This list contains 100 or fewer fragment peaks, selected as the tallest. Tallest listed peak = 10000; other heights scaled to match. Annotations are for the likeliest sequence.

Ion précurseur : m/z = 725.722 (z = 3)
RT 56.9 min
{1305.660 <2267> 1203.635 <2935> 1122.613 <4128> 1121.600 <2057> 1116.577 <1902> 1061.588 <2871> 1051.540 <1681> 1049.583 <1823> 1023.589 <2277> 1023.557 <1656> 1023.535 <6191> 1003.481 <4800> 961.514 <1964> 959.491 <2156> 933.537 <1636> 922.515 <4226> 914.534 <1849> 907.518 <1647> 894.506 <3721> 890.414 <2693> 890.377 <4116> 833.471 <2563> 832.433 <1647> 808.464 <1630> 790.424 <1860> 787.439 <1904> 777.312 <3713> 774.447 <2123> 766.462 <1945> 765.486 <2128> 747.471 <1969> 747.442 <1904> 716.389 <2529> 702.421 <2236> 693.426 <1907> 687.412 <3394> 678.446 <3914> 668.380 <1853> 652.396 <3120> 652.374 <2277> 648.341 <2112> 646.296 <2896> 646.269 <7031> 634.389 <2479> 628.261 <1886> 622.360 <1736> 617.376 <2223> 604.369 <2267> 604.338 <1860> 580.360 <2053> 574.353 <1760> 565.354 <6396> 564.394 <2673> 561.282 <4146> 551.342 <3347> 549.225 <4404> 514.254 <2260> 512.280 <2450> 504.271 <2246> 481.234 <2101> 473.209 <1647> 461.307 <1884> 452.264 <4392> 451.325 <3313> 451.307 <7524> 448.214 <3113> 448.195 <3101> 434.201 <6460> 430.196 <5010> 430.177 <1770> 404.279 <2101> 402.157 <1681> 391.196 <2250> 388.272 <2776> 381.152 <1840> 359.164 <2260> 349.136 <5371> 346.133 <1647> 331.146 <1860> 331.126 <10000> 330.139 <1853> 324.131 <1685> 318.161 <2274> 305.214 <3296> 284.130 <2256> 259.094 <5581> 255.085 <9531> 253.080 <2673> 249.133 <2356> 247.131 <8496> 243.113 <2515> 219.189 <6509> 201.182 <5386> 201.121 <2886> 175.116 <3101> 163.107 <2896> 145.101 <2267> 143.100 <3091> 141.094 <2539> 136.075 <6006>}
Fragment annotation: {"565.354": "y2", "678.446": "y3", "922.515": "y5", "551.342": "b2", "652.396": "b3", "765.486": "b4", "894.506": "b5", "1023.557": "b6", "1122.613": "b7", "634.389": "b3-H2O", "747.471": "b4-H2O"}
Matches:
1. [+304.2054]-FVTIEEVMDEIK[+304.2054]N (prob. 90%)
Modified residues: an iTRAQ 8-plex tag on the N-terminus and an iTRAQ 8-plex tag on K12
Elemental formula: C83[13C]14H159N21[15N]2O30S
Monoisotopic mass: 2174.1754 Da
Matched intensity: 12%
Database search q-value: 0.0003
Species: Arachis hypogaea

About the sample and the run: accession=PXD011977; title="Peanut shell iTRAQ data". Sample source (organism): Arachis hypogaea. The sample: run type: fraction series; material: shell; extract: high-pH reversed-phase peptide fraction; itraq channels: mixed treatment conditions. Proteolysis: trypsin. For these measurements the instrument was TripleTOF 5600.